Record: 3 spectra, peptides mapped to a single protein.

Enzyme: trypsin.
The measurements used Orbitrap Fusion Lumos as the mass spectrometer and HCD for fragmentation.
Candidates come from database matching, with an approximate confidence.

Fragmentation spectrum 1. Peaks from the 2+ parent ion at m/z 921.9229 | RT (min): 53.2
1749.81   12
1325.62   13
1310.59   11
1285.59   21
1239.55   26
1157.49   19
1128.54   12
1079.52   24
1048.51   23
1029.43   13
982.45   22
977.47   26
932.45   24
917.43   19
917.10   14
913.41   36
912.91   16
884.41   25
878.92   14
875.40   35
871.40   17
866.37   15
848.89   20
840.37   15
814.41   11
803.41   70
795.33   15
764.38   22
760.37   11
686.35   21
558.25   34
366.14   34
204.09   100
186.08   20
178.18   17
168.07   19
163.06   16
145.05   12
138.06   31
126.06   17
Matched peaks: y6 at 558.25, y7 +K at 686.35, y8 +Q at 814.41, y9 +Y at 977.47, y10 +A at 1048.51, y12 +NY at 1325.62, y16++ at 871.40, b7 at 795.33, b8 +A at 866.37, b9 +Y at 1029.43, b10 +Q at 1157.49, b11 +K at 1285.59, b15++ at 848.89, b16++ +A at 884.41, b15-NH3++ at 840.37, b16-H2O++ at 875.40, prec-NH3++ at 913.41
Best candidate: TPGDFNYAYQKPENAAG [99%]

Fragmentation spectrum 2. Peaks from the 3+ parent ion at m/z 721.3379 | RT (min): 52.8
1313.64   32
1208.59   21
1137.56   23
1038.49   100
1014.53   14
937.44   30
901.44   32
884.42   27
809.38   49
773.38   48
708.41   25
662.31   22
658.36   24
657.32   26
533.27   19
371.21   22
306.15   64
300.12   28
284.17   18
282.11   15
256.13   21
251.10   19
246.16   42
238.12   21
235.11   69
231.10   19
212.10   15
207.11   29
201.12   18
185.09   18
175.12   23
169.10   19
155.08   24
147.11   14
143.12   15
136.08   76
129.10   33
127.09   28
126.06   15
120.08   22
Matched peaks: y1 +K at 147.11, y2 +H at 284.17, y3 +S at 371.21, y6 +SSL at 658.36, y7 +D at 773.38, y8 +Q at 901.44, y9 +I at 1014.53, y12 +PSD at 1313.64, y12++ at 657.32, b2 +GP at 155.08, b3 +T at 256.13, y1-H2O at 129.10, y8-NH3 at 884.42, b3-H2O at 238.12, a2 at 127.09, int(PSD-H2O) at 282.11, int(PSD) at 300.12, immonium Y at 136.08
Best candidate: GPTEVDYSPSDIQDSSLSHK [99%]

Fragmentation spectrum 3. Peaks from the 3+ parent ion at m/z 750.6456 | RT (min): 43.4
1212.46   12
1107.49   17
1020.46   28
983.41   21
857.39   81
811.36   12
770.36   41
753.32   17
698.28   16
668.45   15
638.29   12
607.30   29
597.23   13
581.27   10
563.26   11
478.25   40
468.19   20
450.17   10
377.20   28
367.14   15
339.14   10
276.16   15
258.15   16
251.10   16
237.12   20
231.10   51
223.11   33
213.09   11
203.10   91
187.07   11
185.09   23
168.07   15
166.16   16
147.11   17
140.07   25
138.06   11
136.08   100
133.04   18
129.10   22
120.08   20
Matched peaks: y1 +K at 147.11, y2 +E at 276.16, y3 +T at 377.20, y4 +T at 478.25, y5 +E at 607.30, y6 +Y at 770.36, y7 +S at 857.39, y8 +Y at 1020.46, y9 +S at 1107.49, b2 +TE at 231.10, b6 at 597.23, b7 +T at 698.28, b8 +L at 811.36, b10 +GD at 983.41, y1-H2O at 129.10, y2-H2O at 258.15, b2-H2O at 213.09, b12-H2O at 1212.46, a2 at 203.10, int(SY-CO) at 223.11, int(SY) at 251.10, int(DGGH) at 367.14, immonium C(cam) at 133.04, immonium Y at 136.08
Best candidate: TEDGGHTLGDC(+57.02)SYSYETTEK [99%]

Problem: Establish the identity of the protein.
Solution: Microtubule-associated protein 1B (Map1b, P14873, Mus musculus).